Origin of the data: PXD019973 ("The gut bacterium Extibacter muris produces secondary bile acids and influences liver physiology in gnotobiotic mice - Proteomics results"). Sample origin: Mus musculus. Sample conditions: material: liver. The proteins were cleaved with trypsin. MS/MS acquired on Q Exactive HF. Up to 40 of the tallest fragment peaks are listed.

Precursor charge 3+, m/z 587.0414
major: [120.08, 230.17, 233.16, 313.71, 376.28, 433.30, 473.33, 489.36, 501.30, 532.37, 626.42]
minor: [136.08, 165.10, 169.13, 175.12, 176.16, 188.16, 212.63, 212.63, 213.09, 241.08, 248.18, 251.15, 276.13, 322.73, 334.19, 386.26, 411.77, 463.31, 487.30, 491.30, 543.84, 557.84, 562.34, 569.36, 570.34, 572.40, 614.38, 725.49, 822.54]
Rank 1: [TMT6plex]-GK[TMT6plex]PMELIVGK[TMT6plex], near certain
Calculated mass: 1758.1046 Da; Matched intensity: 43%; Backbone bonds with an ion: 6 of 9; Source protein: AH receptor-interacting protein (Aip, O08915); Taxon: Mus musculus; Measured neutral mass: 1758.102 Da; Residues the ladder does not order: G1-K2, P3-E5
Fragment annotation:
y1 376.28
y2 433.30
y3 532.37
b2++ 322.73
b5++ 501.30
b6++ 557.84
b7++ 614.38
intact tag 230.17